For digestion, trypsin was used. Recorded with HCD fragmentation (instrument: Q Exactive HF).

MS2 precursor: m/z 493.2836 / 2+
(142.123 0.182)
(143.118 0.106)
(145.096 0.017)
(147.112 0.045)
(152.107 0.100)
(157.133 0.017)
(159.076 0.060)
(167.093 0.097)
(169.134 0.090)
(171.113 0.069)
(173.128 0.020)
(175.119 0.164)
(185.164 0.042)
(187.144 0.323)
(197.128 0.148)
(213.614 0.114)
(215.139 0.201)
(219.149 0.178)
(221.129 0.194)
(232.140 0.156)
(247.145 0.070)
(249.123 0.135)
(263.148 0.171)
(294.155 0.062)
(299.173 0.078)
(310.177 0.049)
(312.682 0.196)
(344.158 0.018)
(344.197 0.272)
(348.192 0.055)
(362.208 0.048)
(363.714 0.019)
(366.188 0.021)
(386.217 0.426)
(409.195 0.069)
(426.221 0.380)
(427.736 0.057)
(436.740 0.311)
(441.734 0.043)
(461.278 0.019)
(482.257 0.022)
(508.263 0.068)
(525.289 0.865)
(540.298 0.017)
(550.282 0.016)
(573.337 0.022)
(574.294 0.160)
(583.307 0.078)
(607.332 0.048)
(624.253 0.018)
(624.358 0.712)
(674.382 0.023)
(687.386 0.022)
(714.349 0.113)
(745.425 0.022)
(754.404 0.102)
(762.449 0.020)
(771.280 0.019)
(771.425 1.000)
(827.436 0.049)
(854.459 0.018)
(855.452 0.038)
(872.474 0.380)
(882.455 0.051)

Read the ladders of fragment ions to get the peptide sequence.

Precursor (2+) at m/z 493.2836: neutral mass 984.553 Da.

Here is the y series, read from the C-terminus and starting from water plus a proton (19.018):
y1 175.119: +156.101 = R
y2 232.140: +57.021 = G
y3 426.221: +194.081 = H(+57.02)
y4 525.289: +99.068 = V
y5 624.358: +99.069 = V
y6 771.425: +147.067 = F
y7 872.474: +101.049 = T
Subtract the last y ion from the whole peptide (MH+): 113.09 = L/I

With a proton (1.007) as the starting point, the b ladder from the N-terminus reads:
b2 215.139: +214.132 = a mass that would fit L/I + T
b3 362.208: +147.069 = F
b4 461.278: +99.070 = V

Peptide: LTFVVH[Carbamidomethyl]GR | calculated mass: 984.550 Da. Caveat: nothing in these steps tells L from I.

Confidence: 90%
Explained peaks:
- 175.119: y1
- 187.144: a2
- 197.128: b2-18
- 215.139: b2
- 219.149: internal FV-28
- 221.129: internal TF-28
- 232.140: y2
- 247.145: internal FV
- 249.123: internal TF
- 263.148: y4^2+
- 294.155: internal VH[Carbamidomethyl]
- 312.682: y5^2+
- 344.197: b3-18
- 348.192: internal TFV
- 362.208: b3
- 386.217: y6^2+
- 409.195: y3-17
- 426.221: y3
- 427.736: y7-18^2+
- 436.740: y7^2+
- 461.278: b4
- 508.263: y4-17
- 525.289: y4
- 607.332: y5-17
- 624.358: y5
- 754.404: y6-17
- 771.425: y6
- 854.459: y7-18
- 855.452: y7-17
- 872.474: y7